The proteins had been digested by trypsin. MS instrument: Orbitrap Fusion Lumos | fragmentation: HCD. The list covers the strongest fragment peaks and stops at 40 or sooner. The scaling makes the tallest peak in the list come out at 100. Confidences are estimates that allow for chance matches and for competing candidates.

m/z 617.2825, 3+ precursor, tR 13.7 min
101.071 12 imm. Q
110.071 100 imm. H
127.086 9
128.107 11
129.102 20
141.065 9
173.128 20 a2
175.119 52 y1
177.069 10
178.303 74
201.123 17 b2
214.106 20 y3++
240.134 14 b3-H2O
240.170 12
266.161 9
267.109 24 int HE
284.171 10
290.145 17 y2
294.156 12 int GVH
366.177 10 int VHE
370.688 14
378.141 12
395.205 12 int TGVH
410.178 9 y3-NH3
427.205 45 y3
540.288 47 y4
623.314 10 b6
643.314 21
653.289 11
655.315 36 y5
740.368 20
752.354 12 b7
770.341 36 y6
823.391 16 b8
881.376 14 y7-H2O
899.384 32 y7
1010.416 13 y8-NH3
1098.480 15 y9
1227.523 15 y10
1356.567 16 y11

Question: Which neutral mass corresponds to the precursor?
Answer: By the relation M = (m/z − 1.00728) × 3, M is 1848.826 Da.

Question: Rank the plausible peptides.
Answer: VTGVHEEAQEDDIHDR
Chance of being right: 99%

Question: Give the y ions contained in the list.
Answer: y1, y2, y3, y4, y5, y6, y7, y9, y10 and y11.